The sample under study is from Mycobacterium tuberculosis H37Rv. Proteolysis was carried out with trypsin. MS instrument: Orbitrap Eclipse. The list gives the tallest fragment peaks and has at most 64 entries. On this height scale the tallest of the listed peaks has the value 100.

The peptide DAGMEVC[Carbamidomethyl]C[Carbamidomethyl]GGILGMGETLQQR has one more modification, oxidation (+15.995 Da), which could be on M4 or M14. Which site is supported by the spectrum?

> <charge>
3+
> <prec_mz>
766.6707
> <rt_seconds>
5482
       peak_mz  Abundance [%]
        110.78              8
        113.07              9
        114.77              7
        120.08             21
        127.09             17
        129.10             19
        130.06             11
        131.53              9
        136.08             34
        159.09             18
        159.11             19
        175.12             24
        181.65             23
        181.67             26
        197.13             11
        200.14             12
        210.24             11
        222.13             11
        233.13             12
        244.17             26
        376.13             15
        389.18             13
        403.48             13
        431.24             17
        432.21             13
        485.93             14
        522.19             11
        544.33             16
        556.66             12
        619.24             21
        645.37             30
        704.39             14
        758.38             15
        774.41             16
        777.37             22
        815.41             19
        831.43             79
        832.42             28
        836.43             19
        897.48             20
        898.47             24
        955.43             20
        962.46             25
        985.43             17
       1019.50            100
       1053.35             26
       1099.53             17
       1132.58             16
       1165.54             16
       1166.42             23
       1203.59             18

The modification is located at M4, i.e. DAGM[Oxidation]EVC[Carbamidomethyl]C[Carbamidomethyl]GGILGMGETLQQR. Putting the modification on M4 matches y8 at 962.46, y9 at 1019.50 and b10 at 1053.35; putting it on M14 does not.

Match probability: 0.99
Fragment ions:
m/z 175.12: y1
m/z 431.24: y3
m/z 544.33: y4
m/z 619.24: b6
m/z 645.37: y5
m/z 774.41: y6
m/z 831.43: y7
m/z 962.46: y8
m/z 1019.50: y9
m/z 1053.35: b10
m/z 1132.58: y10
m/z 1166.42: b11